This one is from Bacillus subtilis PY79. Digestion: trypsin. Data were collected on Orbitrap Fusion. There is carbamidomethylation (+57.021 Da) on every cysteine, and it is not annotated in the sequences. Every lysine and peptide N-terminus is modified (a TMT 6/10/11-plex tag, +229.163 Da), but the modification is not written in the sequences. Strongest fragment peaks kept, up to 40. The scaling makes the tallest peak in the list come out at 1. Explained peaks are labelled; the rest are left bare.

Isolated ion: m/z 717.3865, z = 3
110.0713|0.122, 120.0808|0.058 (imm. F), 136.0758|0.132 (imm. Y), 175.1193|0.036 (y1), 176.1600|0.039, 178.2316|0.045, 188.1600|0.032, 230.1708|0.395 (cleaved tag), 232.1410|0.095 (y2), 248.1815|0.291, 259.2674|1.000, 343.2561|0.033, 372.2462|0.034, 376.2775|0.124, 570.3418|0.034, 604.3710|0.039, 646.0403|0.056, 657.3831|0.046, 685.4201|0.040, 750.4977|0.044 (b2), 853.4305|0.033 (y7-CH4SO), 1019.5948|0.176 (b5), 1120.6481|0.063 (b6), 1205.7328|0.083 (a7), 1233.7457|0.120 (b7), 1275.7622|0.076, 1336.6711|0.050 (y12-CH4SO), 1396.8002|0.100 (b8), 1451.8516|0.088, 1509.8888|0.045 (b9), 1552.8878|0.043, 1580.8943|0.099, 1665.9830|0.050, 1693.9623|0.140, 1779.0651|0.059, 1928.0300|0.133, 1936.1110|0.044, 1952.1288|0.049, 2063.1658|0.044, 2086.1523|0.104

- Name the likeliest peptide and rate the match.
  YKPGN[Deamidated]TLYLFM[Oxidation]DGR
Estimated confidence: fairly high

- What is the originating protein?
  Ribosome maturation factor RimM (rimM, O31740), residues 34 to 47.

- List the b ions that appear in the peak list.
  b2, b5, b6, b7, b8 and b9.